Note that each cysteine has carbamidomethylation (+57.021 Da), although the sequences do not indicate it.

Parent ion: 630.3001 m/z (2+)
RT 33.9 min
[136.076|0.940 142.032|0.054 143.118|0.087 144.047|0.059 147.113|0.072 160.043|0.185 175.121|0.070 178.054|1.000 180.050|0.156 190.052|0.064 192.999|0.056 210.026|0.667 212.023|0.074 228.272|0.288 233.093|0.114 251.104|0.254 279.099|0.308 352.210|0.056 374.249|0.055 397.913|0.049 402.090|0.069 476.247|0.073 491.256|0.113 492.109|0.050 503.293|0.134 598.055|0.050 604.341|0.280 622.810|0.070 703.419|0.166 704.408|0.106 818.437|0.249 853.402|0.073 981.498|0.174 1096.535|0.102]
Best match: YDYDVTEARK - very strong, 99%
PTMs: none
Formula: C55H82N14O20
Calculated mass: 1258.5830 Da
Error: +2.1 ppm
Explained intensity: 46%
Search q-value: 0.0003
Precursor neutral mass: 1258.586 Da
Order not shown by the fragments: A8-R9
Fragment matches:
ion	m/z
immonium Y	136.08
y(1)	147.11
a(2)	251.10
b(2)	279.10
y(6)^2	352.21
y(3)	374.25
y(8)^2	491.26
y(4)	503.29
y(5)	604.34
y(6)	703.42
y(7)	818.44
y(8)	981.50
y(9)	1096.54

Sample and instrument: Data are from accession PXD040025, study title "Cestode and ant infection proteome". The biological material was derived from Temnothorax nylanderi. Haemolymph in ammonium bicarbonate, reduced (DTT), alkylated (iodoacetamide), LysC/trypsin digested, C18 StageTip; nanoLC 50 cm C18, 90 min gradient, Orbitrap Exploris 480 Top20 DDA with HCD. Digestion was done with trypsin. Fragmentation | HCD.